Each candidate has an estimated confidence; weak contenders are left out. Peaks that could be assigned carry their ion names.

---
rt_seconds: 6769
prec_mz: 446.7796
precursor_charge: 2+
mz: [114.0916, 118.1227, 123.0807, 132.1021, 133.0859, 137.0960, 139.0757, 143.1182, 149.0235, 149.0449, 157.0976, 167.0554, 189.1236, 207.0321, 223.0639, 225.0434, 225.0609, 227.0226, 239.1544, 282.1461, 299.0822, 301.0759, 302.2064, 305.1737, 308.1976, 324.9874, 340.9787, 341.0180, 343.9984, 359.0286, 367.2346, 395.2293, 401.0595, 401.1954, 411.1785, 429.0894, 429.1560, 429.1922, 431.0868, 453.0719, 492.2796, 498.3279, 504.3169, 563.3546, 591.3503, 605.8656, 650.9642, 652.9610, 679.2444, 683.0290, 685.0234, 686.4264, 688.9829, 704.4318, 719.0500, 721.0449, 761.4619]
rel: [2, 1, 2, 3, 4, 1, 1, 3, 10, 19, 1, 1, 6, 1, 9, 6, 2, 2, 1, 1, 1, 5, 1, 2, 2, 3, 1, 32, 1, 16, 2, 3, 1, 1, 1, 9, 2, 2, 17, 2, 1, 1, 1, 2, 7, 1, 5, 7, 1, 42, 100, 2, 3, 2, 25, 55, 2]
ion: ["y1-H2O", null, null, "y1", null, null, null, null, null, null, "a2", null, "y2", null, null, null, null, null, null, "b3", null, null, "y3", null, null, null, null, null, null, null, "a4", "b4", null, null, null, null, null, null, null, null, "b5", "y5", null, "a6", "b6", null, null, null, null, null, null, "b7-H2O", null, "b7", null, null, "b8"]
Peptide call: SPPLPVLGL (85%); or PLSPPVLGL (5%)
Different peptides fit this precursor.
PTMs: none
Bonds covered: 6 of 8
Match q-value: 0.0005
Source protein: Dual specificity protein phosphatase 6 (DUSP6, Q16828)
Species: Homo sapiens
Order taken from the database: S1-P3

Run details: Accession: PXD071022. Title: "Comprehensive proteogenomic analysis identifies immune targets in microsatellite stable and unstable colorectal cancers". Sample origin: Homo sapiens. Recorded for this sample: material: primary tumor tissue (colon); clinical group: gastrointestinal stromal tumor; extract: HLA class I peptides (W6/32 immunoprecipitation). The workflow contained no protease digestion step. Data were collected on Orbitrap Ascend.